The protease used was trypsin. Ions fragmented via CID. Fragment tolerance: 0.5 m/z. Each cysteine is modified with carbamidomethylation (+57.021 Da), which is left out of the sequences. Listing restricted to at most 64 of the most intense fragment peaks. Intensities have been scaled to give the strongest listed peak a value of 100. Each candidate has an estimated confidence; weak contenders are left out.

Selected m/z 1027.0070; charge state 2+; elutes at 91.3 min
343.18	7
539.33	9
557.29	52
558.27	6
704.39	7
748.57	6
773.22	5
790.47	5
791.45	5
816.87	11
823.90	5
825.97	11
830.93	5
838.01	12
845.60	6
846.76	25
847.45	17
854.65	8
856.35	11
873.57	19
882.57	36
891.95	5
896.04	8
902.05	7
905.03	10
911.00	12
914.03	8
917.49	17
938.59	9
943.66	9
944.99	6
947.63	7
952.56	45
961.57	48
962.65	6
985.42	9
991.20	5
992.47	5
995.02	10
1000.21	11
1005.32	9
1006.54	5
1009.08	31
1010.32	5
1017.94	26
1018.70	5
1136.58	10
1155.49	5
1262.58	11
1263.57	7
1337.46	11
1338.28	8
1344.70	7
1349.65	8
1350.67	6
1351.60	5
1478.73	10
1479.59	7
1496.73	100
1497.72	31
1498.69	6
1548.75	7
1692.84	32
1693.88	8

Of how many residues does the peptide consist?
The peptide is 19 residues long.

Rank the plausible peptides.
LIDYGFHAPTM[Oxidation]SFPVAGTL [0.99]

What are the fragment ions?
557.29 -> y(6)+, 704.39 -> y(7)+, 791.45 -> y(8)+, 938.59 -> y(9)+, 1136.58 -> y(11)+, 1344.70 -> y(13)+, 1548.75 -> y(15)+, 856.35 -> y(16)++, 914.03 -> y(17)++, 917.49 -> b(8)+, 1262.58 -> b(11)+, 1349.65 -> b(12)+, 1496.73 -> b(13)+, 1692.84 -> b(15)+, 882.57 -> b(16)++, 911.00 -> b(17)++, 343.18 -> y(4)-H2O+, 539.33 -> y(6)-H2O+, 905.03 -> y(17)-H2O++, 1478.73 -> b(13)-H2O+, 873.57 -> b(16)-H2O++, 952.56 -> b(18)-H2O++, 961.57 -> b(18)++ or y(18)-H2O++, 1017.94 -> precursor-H2O++, 558.27 -> y(6)+ isotope, 1263.57 -> b(11)+ isotope, 1350.67 -> b(12)+ isotope, 1479.59 -> b(13)-H2O+ isotope, 1497.72 -> b(13)+ isotope